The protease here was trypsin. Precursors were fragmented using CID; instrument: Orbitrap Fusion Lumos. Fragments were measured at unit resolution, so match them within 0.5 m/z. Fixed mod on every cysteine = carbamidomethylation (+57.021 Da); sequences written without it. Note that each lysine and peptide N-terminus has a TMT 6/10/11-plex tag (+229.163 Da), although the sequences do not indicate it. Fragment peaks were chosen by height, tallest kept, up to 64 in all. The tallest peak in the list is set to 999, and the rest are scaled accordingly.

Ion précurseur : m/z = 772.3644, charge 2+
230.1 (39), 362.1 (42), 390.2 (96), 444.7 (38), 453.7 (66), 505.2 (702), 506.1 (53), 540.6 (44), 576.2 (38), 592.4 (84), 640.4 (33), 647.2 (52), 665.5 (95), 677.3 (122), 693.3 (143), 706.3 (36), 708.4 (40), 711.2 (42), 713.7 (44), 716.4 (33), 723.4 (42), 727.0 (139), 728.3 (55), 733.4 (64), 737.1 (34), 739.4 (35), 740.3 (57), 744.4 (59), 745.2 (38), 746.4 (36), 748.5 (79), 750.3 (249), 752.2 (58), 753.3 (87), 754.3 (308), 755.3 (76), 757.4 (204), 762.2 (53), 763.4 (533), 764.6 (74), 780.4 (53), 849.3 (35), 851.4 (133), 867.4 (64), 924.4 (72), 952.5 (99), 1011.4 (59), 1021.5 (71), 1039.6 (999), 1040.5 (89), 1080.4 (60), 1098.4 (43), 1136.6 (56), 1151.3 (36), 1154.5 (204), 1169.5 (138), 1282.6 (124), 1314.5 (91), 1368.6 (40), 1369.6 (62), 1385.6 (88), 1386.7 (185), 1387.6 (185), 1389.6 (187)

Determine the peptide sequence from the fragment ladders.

Taking the precursor at m/z 772.3644 with its charge of 2+, we get a neutral mass of 1542.714 Da.

In the y series, reading runs from the C-terminus and begins at water plus a proton (19.018):
y(n) 677.3: +658.3 = unidentified residues
y(n) 851.4: +174.1 = perhaps S + S
y(n) 952.5: +101.1 = T
y(n) 1039.6: +87.1 = S
y(n) 1154.5: +114.9 = D
Taking the last y ion from MH+ leaves 389.2 = C(+57.02) with the terminal +229.16

Beginning at a proton (1.007), read the b ions from the N-terminus:
b1 390.2: +389.2 = C(+57.02) with the terminal +229.16
b2 505.2: +115.0 = D
b3 592.4: +87.2 = S
b4 693.3: +100.9 = T
b5 780.4: +87.1 = S
b6 867.4: +87.0 = S
b7 924.4: +57.0 = G
b8 1011.4: +87.0 = S
b9 1098.4: +87.0 = S
b10 1169.5: +71.1 = A
b11 1282.6: +113.1 = L/I
b12 1369.6: +87.0 = S
Remainder from the last b ion to MH+ minus water: 156.1 = R

The matched peptide reads CDSTSSGSSALSR and has a calculated mass of 1542.715 Da. The mass differences alone cannot distinguish L from I.

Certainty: 99%
Explained peaks:
362.1: a1+
390.2: b1+
505.2: b2+
506.1: b2+ 13C
592.4: b3+
677.3: y7+
693.3: b4+
763.4: p-H2O++
780.4: b5+
849.3: b6-H2O+
851.4: y9+
867.4: b6+
924.4: b7+
952.5: y10+
1011.4: b8+
1021.5: y11-H2O+
1039.6: y11+
1040.5: y11+ 13C
1080.4: b9-H2O+
1098.4: b9+
1136.6: y12-H2O+
1154.5: y12+
1169.5: b10+
1282.6: b11+
1369.6: b12+